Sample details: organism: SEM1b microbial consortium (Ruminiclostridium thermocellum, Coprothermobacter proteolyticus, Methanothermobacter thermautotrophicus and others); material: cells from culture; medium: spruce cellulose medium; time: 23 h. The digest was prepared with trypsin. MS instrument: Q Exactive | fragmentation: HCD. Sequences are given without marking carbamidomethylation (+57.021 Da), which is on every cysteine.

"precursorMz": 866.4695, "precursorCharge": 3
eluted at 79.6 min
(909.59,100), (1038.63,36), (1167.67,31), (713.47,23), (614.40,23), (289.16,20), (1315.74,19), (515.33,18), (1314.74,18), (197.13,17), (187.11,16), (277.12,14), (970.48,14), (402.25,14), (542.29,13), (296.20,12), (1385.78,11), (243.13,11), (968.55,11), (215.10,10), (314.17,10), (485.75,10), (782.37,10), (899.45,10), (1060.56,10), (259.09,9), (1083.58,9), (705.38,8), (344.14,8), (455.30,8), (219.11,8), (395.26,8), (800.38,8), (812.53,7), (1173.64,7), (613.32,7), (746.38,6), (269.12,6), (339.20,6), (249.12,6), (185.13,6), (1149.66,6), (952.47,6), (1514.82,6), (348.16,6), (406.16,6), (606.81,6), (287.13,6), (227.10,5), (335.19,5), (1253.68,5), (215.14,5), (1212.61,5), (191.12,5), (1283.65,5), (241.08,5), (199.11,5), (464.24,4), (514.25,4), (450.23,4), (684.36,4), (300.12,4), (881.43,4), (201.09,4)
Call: ATNPDSTIVALEAFQ(deam)EPVVVILGGR
Assignment confidence: confident, 99%
Modifications: deamidation on Q15
Formula: C116H189N29O38
Mass error: +4.6 ppm
Share of listed intensity explained: 81%
Bonds covered: 16 of 24
From protein: UDP-N-acetylmuramoylalanine--D-glutamate ligase (murD, B5Y8C5)
Residues the ladder does not order: A1-N3, P4-I8, G23-R25
Peak annotations: 185.13 = internal AL, 191.12 = internal AF-CO, 197.13 = internal PV, 199.11 = internal EP-CO, 201.09 = internal EA, 215.14 = internal TI, 219.11 = internal AF, 227.10 = internal EP, 241.08 = internal Q(deam)E-H2O, 243.13 = internal LE, 249.12 = internal FQ(deam)-CO, 259.09 = internal Q(deam)E, 269.12 = b3-H2O, 277.12 = internal FQ(deam), 287.13 = b3, 289.16 = y3, 296.20 = internal PVV, 300.12 = internal PDS, 314.17 = internal ALE, 348.16 = internal EAF, 395.26 = internal PVVV, 402.25 = y4, 406.16 = internal FQ(deam)E, 455.30 = y9++, 514.25 = internal PDSTI, 515.33 = y5, 613.32 = internal PDSTIV, 614.40 = y6, 713.47 = y7, 782.37 = b8-H2O, 800.38 = b8, 812.53 = y8, 881.43 = b9-H2O, 899.45 = b9, 909.59 = y9, 952.47 = b10-H2O, 970.48 = b10, 1038.63 = y10, 1083.58 = b11, 1149.66 = y11-H2O, 1167.67 = y11, 1212.61 = b12, 1283.65 = b13, 1314.74 = y12, 1315.74 = y12 M+1, 1385.78 = y13, 1514.82 = y14